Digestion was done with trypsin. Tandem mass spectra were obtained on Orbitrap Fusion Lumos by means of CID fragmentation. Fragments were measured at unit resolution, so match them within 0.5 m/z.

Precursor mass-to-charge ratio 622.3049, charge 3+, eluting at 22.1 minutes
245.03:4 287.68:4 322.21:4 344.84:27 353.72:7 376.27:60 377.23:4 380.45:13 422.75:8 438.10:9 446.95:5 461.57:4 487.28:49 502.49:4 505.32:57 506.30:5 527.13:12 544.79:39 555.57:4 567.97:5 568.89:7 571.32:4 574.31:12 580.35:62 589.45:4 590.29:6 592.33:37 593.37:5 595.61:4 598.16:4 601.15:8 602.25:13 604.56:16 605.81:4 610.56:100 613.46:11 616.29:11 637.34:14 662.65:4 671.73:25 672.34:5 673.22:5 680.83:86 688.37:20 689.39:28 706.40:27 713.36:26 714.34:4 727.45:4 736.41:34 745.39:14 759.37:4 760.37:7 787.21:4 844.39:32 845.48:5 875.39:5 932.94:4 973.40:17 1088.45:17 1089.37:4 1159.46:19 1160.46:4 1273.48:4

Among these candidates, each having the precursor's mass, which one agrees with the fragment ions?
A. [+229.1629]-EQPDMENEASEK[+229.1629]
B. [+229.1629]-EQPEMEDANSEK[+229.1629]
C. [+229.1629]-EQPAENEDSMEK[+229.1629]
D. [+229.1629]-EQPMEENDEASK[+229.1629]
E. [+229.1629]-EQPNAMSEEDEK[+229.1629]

Selected: B, [+229.1629]-EQPEMEDANSEK[+229.1629].

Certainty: confident
Fragment assignments: 376.27 = y1 | 505.32 = y2 | 592.33 = y3 | 706.40 = y4 | 353.72 = y4²⁺ | 446.95 = y6²⁺ | 713.36 = b4 | 844.39 = b5 | 422.75 = b5²⁺ | 973.40 = b6 | 1088.45 = b7 | 544.79 = b7²⁺ | 1159.46 = b8 | 580.35 = b8²⁺ | 1273.48 = b9 | 637.34 = b9²⁺ | 680.83 = b10²⁺ | 574.31 = y3-H2O | 688.37 = y4-H2O | 689.39 = y4-NH3 | 759.37 = y5-H2O | 760.37 = y5-NH3 | 875.39 = y6-NH3 | 571.32 = b8-H2O²⁺ | 671.73 = b10-H2O²⁺ | 736.41 = b11-H2O²⁺ | 487.28 = b2 or b6²⁺ | 616.29 = p-H2O³⁺ | 377.23 = y1+i | 506.30 = y2+i | 593.37 = y3+i | 714.34 = b4+i | 845.48 = b5+i | 1089.37 = b7+i | 1160.46 = b8+i